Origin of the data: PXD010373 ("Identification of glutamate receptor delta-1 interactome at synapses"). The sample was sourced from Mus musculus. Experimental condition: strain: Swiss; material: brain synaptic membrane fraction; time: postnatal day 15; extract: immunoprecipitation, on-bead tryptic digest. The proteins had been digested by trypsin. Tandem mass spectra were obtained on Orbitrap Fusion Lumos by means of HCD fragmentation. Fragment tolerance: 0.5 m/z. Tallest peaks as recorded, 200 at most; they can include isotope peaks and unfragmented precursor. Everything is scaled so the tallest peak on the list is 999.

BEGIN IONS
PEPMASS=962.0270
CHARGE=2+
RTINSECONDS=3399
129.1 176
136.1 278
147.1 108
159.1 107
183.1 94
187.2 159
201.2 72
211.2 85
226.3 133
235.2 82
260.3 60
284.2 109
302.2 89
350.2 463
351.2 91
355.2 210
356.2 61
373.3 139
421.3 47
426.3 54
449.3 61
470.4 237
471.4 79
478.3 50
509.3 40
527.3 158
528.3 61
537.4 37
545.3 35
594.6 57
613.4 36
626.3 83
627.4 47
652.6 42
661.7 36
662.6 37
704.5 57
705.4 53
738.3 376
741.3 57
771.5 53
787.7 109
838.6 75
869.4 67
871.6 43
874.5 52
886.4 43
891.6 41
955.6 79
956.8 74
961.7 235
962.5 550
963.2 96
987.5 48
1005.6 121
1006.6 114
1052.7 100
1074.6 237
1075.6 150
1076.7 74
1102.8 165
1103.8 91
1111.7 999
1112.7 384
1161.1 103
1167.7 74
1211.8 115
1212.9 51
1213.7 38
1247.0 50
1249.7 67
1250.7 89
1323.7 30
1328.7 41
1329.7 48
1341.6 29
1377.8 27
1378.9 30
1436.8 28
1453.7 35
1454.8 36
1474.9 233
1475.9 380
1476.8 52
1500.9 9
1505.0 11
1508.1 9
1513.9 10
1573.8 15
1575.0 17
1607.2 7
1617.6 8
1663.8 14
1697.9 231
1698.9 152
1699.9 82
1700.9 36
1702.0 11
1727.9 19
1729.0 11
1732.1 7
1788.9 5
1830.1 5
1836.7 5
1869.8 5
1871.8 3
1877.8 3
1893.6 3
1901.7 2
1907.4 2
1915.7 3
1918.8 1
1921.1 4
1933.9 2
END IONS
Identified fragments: 350.2: b3, 738.3: y13²⁺, 136.1: immonium Y, 470.4: y4, 1474.9: y13, 129.1: y1-H2O, 187.2: b2, 373.3: y3, 787.7: y14²⁺, 147.1: y1, 159.1: a2, 351.2: b3 iso1, 471.4: y4 iso1, 1249.7: y11, 449.3: b4, 260.3: y2, 771.5: y7, 874.5: b8, 421.3: a4, 1454.8: b13 iso1, 1453.7: b13, 1323.7: b12-NH3, 1436.8: b13-NH3, 1377.8: y12
Assignment: SVYVPKEAYDSTLPLIK
Confidence: 99%
Other possibilities: none in contention
PTMs: none; Formula: C90H143N19O27; Calculated monoisotopic mass: 1922.0401 Da; Organism: Mus musculus